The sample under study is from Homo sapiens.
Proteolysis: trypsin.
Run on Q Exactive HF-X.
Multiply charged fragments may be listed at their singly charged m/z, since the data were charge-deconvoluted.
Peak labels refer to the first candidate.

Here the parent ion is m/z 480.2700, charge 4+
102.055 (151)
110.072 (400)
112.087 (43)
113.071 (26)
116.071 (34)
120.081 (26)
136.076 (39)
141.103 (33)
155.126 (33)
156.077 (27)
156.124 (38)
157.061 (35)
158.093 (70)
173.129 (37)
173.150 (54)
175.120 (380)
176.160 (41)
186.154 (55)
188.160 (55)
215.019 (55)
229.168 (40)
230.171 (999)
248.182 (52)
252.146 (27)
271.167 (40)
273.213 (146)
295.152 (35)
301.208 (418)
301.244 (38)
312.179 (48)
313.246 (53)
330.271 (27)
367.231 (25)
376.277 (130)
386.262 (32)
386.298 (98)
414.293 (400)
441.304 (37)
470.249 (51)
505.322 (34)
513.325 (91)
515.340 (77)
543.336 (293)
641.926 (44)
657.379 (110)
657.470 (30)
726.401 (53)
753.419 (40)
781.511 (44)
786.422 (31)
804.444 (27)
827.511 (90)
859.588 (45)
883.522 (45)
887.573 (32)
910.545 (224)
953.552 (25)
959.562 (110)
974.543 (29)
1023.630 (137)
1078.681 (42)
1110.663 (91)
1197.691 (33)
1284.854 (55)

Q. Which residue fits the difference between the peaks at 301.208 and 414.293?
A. Spacing 113.085 -> leucine or isoleucine (L/I), residue mass 113.084.

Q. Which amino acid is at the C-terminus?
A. Arginine, symbol R.

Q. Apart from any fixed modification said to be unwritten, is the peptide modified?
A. Yes, as follows: a TMT 6/10/11-plex tag on the N-terminus, oxidation on M8 and a TMT 6/10/11-plex tag on K9.

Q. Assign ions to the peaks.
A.
* 175.12 = y1
* 312.18 = y2
* 470.25 = y4
* 827.51 = y5
* 974.54 = y6
* 301.21 = b1
* 414.29 = b2
* 543.34 = b3
* 657.38 = b4
* 753.42 = b10²⁺
* 158.09 = y1-NH3
* 295.15 = y2-NH3
* 910.55 = y6-CH4SO
* 1023.63 = y7-CH4SO
* 1110.66 = y8-CH4SO
* 1197.69 = y9-CH4SO
* 726.40 = b5-H2O
* 273.21 = a1
* 386.30 = a2
* 515.34 = a3
* 102.06 = imm. E
* 110.07 = imm. H
* 112.09 = imm. R-NH3
* 230.17 = whole tag

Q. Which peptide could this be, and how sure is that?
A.
1) [+229.1629]-ALENSSLM[+15.9949]K[+229.1629]GTHR (0.99)

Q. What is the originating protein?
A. Proline dehydrogenase 1, mitochondrial (PRODH, O43272), residues 565 to 577.

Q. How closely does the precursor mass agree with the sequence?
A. Theory gives m/z 480.2700; the error is then +0.1 ppm.

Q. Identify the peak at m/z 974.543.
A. At m/z 974.543 the ion is y6, which denotes the last 6 residues (MKGTHR), charge 1+.

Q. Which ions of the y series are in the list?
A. y1, y2, y4, y5 and y6.